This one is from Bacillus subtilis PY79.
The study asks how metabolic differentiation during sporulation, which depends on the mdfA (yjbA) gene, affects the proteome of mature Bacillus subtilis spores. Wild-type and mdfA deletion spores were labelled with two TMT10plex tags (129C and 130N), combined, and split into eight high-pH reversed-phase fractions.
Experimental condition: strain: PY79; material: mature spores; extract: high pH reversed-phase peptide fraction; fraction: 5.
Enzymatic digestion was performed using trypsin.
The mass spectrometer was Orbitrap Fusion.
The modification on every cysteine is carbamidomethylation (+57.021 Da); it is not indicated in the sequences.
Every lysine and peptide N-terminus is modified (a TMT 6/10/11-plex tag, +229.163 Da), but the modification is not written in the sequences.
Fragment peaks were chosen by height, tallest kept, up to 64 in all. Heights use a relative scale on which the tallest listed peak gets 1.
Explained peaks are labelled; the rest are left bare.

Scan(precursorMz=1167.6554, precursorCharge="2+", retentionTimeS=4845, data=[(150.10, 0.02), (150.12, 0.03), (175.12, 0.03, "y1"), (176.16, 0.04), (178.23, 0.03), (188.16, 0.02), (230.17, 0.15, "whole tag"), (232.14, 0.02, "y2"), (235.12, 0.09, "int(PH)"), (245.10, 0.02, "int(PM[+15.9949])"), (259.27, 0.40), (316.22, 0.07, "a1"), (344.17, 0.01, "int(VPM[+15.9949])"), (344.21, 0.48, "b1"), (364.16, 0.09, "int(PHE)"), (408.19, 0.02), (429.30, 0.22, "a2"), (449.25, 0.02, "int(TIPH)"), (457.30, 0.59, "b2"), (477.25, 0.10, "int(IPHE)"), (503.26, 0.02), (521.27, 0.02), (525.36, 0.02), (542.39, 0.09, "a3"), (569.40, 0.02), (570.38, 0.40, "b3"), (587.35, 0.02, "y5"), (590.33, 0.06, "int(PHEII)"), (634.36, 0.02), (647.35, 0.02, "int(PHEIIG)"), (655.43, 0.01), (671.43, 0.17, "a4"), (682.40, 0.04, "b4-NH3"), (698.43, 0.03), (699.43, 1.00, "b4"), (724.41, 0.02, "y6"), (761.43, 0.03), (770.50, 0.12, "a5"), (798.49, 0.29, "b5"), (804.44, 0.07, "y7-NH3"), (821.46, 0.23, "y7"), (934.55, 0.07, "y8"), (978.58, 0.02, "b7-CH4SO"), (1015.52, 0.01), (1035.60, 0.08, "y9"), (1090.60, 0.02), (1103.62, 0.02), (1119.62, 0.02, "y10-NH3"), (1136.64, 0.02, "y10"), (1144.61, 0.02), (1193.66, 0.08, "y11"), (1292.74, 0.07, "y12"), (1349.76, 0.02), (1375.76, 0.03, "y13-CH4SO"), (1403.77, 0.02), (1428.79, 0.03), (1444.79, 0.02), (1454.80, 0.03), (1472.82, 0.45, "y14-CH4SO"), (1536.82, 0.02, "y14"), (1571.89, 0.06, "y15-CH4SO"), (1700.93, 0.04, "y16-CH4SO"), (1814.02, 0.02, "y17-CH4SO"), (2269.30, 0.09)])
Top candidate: NLIEVPM[+15.9949]VGTTIPHEIIGR
Probability correct: 99%
Modifications: oxidation on M7 | Chemical formula: C101[13C]4H177N26[15N]O30S | Theoretical neutral mass: 2333.2980 Da | Error: -0.7 ppm | Share of listed intensity explained: 84% | Bonds covered: 15 of 18 | Organism: Bacillus subtilis | Neutral mass: 2333.296 Da | Order not fixed by the main ion series: P6-M7, E15-I17